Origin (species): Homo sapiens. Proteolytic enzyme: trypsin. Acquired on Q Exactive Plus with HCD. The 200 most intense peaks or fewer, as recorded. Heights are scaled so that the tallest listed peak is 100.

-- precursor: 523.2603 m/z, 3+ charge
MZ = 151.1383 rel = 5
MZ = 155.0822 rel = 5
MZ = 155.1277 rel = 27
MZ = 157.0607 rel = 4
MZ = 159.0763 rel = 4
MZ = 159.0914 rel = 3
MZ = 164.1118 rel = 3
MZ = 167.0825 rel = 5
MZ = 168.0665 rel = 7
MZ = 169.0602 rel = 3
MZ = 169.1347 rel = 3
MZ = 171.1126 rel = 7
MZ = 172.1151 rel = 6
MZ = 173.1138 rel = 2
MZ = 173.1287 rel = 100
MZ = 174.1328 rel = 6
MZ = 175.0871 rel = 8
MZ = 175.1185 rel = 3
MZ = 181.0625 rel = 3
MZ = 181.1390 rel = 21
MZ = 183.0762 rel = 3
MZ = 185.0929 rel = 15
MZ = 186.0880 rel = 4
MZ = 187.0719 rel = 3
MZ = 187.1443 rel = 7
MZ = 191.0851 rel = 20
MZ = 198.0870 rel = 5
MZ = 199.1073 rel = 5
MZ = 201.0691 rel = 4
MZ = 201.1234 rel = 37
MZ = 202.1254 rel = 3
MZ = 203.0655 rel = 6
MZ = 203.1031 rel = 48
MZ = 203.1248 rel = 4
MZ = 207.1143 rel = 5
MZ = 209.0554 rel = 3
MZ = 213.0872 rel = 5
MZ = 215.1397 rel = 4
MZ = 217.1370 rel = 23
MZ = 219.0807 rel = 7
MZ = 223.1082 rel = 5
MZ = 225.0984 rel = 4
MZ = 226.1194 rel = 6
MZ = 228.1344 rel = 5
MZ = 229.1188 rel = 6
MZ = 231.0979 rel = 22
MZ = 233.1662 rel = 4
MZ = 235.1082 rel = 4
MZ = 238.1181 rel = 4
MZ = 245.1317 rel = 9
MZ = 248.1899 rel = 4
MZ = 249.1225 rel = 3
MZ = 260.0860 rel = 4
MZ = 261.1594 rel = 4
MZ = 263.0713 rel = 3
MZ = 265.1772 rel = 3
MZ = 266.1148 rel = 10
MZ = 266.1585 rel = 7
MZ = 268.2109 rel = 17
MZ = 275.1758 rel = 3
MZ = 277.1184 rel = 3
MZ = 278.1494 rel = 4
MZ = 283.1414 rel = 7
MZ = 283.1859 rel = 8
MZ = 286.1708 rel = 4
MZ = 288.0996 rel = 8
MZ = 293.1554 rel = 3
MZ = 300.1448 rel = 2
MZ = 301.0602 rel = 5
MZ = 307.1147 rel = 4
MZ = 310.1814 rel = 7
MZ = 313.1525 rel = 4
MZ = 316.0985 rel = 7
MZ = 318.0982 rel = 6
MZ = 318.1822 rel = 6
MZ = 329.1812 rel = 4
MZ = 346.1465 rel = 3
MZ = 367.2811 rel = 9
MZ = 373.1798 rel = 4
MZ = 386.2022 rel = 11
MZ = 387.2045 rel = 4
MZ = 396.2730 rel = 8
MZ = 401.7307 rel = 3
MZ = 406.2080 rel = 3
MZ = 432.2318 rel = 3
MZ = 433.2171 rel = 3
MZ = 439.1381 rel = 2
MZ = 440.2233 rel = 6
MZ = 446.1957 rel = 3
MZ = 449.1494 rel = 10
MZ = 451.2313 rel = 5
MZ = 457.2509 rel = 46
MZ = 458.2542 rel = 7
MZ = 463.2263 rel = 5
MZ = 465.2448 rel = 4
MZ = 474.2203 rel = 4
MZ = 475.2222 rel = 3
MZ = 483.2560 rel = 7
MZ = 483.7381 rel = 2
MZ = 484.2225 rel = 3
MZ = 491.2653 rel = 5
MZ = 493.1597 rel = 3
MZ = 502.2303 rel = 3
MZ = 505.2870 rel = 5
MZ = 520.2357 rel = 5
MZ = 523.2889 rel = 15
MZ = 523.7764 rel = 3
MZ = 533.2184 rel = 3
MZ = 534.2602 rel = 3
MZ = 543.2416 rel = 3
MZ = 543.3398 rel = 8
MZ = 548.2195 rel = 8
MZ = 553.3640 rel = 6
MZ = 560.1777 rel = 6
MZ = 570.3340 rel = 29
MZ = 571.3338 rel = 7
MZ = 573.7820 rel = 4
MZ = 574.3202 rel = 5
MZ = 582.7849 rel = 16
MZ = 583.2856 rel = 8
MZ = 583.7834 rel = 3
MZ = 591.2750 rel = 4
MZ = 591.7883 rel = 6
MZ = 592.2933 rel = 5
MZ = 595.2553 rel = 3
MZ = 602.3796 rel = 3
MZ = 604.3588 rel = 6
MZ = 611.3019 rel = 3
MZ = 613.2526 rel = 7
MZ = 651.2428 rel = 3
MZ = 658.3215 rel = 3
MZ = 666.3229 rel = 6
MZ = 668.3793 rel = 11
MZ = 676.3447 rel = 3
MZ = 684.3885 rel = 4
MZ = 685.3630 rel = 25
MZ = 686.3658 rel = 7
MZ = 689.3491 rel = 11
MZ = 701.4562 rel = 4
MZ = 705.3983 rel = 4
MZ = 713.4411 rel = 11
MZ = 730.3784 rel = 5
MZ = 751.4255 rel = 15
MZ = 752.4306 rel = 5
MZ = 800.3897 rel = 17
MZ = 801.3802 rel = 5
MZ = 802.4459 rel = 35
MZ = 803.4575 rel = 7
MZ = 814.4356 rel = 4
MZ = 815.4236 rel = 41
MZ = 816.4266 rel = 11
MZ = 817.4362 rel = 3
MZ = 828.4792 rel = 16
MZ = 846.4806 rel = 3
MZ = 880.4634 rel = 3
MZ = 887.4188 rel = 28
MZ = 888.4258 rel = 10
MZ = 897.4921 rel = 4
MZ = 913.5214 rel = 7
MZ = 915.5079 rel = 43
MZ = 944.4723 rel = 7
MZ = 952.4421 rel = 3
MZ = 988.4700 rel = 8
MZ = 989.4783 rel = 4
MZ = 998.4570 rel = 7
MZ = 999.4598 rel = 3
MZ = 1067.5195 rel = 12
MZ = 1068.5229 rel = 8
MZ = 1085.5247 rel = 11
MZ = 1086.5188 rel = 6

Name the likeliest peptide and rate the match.
TVQGPPTSDDIFER[+6.0201]
P(correct): 99%

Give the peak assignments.
y1-NH3 at 164.11, a2 at 173.13, a2 isotope at 174.13, y1 at 181.14, b2 at 201.12, b2 isotope at 202.13, QGP internal at 283.14, y2-NH3 at 293.16, y2 at 310.18, b3 at 329.18, b4 at 386.20, b4 isotope at 387.20, y3-NH3 at 440.22, y3 at 457.25, y3 isotope at 458.25, b5-H2O at 465.24, b5 at 483.26, y9-H2O++ at 534.26, y4 at 570.33, y4 isotope at 571.33, y10-H2O++ at 582.78, y10-H2O++ isotope at 583.29, y10-H2O++ 2nd isotope at 583.78, y10++ at 591.79, y10++ isotope at 592.29, y11-H2O++ at 611.30, y5 at 685.36, y5 isotope at 686.37, y6 at 800.39, y7 at 887.42, y7 isotope at 888.43, y8 at 988.47, y8 isotope at 989.48, y9-H2O at 1067.52, y9-H2O isotope at 1068.52, y9 at 1085.52, y9 isotope at 1086.52

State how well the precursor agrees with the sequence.
The calculated m/z is 523.2613, so the error is -1.9 ppm.

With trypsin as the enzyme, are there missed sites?
None present.